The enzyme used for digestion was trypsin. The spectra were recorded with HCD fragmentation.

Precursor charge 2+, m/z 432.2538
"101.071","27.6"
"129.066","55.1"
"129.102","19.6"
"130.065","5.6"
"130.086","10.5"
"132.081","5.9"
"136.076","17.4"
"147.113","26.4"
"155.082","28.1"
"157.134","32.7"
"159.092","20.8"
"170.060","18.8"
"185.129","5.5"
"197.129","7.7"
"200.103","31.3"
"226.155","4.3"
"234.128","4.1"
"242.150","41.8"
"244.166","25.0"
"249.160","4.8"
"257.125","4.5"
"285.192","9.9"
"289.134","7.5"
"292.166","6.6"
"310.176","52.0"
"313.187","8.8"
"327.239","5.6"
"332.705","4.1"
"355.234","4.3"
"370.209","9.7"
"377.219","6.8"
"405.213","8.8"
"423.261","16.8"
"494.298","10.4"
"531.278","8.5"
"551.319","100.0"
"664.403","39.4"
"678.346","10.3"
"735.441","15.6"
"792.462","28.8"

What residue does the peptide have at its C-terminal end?
That is lysine (K).

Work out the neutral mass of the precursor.
862.493 Da, calculated as (m/z − 1.00728) × 2.

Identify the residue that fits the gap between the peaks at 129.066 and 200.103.
That is a gap of 71.037, so it matches alanine (A) (residue mass 71.037).

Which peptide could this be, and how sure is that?
AGAIGALYK - 99%

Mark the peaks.
101.071 -> a2+, 129.066 -> b2+, 129.102 -> y1-H2O+, 130.086 -> y1-NH3+, 136.076 -> immonium Y, 147.113 -> y1+, 157.134 -> internal AI-CO, 185.129 -> internal AI, 200.103 -> b3+, 242.150 -> internal GAI, 285.192 -> a4+, 292.166 -> y2-H2O+, 310.176 -> y2+, 313.187 -> b4+, 332.705 -> y6++, 355.234 -> internal IGAL, 370.209 -> b5+, 405.213 -> internal GALY, 423.261 -> y3+, 494.298 -> y4+, 551.319 -> y5+, 664.403 -> y6+, 735.441 -> y7+, 792.462 -> y8+

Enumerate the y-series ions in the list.
y1, y2, y3, y4, y5, y6, y7 and y8.

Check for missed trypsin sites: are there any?
No.